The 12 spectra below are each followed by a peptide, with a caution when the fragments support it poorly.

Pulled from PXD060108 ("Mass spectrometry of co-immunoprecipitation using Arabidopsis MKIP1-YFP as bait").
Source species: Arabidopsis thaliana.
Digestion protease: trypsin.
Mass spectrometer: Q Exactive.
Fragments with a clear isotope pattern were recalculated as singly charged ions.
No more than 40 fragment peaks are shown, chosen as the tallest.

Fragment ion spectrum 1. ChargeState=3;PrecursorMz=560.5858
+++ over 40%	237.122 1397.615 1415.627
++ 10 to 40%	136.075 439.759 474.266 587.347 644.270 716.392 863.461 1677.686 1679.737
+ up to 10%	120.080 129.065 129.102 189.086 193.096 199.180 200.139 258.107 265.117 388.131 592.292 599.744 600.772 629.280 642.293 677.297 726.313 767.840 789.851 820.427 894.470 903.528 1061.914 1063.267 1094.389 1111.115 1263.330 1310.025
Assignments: 592.292 (y6+) | 600.772 (y12++) | 1415.627 (y14+ +NT) | 789.851 (y15++ +Y) | 265.117 (b2+ +TY) | 129.102 (y1-H2O+) | 200.139 (y2-H2O+) | 642.293 (y13-H2O++) | 1397.615 (y14-H2O+) | 237.122 (a2+) | 1679.737 (precursor+) | 189.086 (internal TS) | 136.075 (Y immonium)
Possible peptides:
1) TYNTAADSLLGETSAK plus a calcium ion in place of two protons (+37.947 Da), site not determined | 0.40

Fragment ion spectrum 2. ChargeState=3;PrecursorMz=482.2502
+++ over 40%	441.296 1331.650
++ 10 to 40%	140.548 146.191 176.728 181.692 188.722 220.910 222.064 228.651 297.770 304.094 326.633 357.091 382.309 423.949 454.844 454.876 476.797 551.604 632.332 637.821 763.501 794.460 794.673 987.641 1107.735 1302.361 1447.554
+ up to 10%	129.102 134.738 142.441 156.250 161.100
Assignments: none made
Possible peptides: unidentified

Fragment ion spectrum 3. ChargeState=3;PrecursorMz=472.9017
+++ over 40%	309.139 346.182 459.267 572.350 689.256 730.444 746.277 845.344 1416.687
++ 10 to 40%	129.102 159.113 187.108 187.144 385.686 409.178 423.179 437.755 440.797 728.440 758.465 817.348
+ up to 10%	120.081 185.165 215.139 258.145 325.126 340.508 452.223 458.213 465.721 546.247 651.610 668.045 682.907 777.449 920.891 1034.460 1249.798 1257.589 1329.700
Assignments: 346.182 (y3+ +NGR) | 459.267 (y4+ +I) | 572.350 (y5+ +L) | 728.440 (y7+ +GV) | 689.256 (b6+) | 746.277 (b7+ +G) | 845.344 (b8+ +V) | 817.348 (a8+) | 1416.687 (precursor+)
Possible peptides:
1) NLPNPDGVLINGR with a calcium ion in place of two protons (+37.947 Da) (unlocalised) | 0.40

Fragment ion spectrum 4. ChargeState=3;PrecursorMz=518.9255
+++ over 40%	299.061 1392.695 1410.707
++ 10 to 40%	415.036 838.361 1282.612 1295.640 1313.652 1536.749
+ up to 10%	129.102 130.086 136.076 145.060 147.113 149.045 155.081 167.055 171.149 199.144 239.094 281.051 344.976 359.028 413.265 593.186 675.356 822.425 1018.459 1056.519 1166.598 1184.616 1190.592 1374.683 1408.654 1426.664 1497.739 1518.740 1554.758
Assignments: none made
Possible peptides: not identified

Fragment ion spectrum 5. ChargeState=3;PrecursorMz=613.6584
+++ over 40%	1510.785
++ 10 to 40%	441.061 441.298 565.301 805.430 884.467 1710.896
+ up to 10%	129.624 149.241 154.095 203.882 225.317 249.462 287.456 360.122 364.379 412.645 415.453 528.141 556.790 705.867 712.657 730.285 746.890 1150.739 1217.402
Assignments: none made
Possible peptides: unknown

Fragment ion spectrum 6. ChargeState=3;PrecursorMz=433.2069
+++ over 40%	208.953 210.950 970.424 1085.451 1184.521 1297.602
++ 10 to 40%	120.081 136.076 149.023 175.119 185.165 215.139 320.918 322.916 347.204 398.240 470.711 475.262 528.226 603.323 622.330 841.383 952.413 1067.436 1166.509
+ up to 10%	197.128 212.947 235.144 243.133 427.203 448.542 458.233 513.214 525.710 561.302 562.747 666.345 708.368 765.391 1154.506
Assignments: none made
Possible peptides: no peptide assigned

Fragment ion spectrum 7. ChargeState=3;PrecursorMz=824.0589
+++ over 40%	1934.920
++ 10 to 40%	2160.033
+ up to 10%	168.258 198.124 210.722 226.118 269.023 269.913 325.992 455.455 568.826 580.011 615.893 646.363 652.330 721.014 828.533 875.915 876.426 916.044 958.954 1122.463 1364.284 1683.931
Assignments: none made
Possible peptides: no confident match

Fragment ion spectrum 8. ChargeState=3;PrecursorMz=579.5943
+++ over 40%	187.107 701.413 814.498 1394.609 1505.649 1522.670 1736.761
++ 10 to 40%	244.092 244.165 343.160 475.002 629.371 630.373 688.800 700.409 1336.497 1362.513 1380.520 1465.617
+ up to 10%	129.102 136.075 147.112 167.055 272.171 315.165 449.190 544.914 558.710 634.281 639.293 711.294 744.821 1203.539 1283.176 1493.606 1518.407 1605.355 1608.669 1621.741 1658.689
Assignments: none made
Possible peptides: unknown

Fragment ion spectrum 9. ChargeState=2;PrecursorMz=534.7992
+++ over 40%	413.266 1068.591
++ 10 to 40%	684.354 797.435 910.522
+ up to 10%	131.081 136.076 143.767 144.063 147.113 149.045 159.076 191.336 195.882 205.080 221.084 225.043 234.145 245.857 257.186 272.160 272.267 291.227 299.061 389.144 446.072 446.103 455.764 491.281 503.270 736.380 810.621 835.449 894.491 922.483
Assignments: 147.113 (y1+ +K) | 234.145 (y2+ +S) | 684.354 (y6+) | 797.435 (y7+ +L) | 910.522 (y8+ +L) | 455.764 (y8++) | 491.281 (y9++ +A) | 159.076 (b2+ +SA) | 272.160 (b3+ +L) | 736.380 (b7+) | 835.449 (b8+ +V) | 922.483 (b9+ +S) | 131.081 (a2+) | 894.491 (a9+) | 1068.591 (precursor+)
Possible peptides:
1) SALLSELVSK plus a sodium ion in place of a proton (+21.982 Da), site not determined | 0.90

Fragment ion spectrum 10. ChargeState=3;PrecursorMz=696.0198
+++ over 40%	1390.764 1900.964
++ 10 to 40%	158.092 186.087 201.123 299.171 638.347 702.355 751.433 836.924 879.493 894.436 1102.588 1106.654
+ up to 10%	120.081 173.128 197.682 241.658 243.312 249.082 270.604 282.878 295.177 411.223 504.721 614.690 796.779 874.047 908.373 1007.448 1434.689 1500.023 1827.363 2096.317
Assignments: 411.223 (y3+ +YTK) | 638.347 (y5+ +IN) | 751.433 (y6+ +L) | 879.493 (y7+ +Q) | 836.924 (y14++) | 894.436 (y15++ +D) | 1900.964 (y16+ +I) | 186.087 (b2+ +NA) | 299.171 (b3+ +I) | 908.373 (b8+) | 1007.448 (b9+ +V) | 158.092 (a2+) | 173.128 (internal VT-CO) | 201.123 (internal VT)
Possible peptides:
1) NAIDNQTEVTVQLINYTK and a sodium ion in place of a proton (+21.982 Da), position not fixed by the fragments | 0.90

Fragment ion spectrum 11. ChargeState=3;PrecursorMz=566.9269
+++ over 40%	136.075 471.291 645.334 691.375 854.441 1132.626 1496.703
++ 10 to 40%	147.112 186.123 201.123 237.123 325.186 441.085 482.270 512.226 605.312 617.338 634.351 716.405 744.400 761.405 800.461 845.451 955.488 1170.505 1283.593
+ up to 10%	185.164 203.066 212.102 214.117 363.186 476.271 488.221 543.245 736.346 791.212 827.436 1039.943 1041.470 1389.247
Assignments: 147.112 (y1+ +K) | 363.186 (y3+ +TD) | 476.271 (y4+ +L) | 605.312 (y5+ +E) | 761.405 (y7+ +GV) | 1041.470 (y9+ +E(+21.98)E) | 1170.505 (y10+ +E) | 1283.593 (y11+ +I) | 1496.703 (y13+ +NV) | 203.066 (b2+ +SD)
Possible peptides:
1) SDNVIEEEGVELTDK with a sodium ion in place of a proton (+21.982 Da); the site is not settled | 0.90

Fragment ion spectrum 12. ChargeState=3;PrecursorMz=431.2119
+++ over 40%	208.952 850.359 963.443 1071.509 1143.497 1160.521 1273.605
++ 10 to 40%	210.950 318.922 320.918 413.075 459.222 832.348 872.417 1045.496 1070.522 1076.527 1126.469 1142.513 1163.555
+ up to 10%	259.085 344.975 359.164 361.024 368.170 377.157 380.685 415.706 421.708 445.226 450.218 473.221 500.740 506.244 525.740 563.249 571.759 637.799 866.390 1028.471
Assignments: none made
Possible peptides: unassigned